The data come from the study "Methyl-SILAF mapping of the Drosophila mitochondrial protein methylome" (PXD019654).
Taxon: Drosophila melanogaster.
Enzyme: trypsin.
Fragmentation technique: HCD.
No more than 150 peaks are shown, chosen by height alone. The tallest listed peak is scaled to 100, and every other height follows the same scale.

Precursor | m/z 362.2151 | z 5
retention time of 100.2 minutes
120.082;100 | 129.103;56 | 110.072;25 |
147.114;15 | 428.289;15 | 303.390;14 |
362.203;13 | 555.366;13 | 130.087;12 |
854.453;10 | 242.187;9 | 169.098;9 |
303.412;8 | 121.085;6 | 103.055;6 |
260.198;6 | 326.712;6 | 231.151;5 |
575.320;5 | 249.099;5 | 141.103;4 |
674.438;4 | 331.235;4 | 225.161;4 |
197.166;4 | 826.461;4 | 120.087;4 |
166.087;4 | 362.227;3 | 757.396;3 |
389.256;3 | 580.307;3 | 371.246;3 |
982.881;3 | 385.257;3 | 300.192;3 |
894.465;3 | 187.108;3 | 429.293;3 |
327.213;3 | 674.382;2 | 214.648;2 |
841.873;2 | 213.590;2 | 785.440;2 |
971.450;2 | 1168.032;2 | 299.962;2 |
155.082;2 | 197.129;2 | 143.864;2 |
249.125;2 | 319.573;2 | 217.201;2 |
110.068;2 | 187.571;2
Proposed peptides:
1) KLFPERLPNFHPALK, firm, 99%
Modified residues: none | Calculated mass: 1806.0305 Da | Bonds covered: 7 of 14 | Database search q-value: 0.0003 | From protein: RH49330p (Sccpdh2, Q9VG81) | Taxon: Drosophila melanogaster | Residues the ladder does not order: K1-L2, P4-P8, N9-H11
Fragment ions: 110.072 -> Imm-H; 120.082 -> Imm-F; 121.085 -> Imm-F isotope; 129.103 -> y1-H2O+; 130.087 -> y1-NH3+; 141.103 -> internal PA-CO; 147.114 -> y1+; 169.098 -> internal PA; 214.648 -> y4++; 225.161 -> b2-NH3+; 242.187 -> b2+; 260.198 -> y2+; 331.235 -> y3+; 371.246 -> b3-H2O+; 389.256 -> b3+; 428.289 -> y4+; 429.293 -> y4+ isotope; 826.461 -> y7+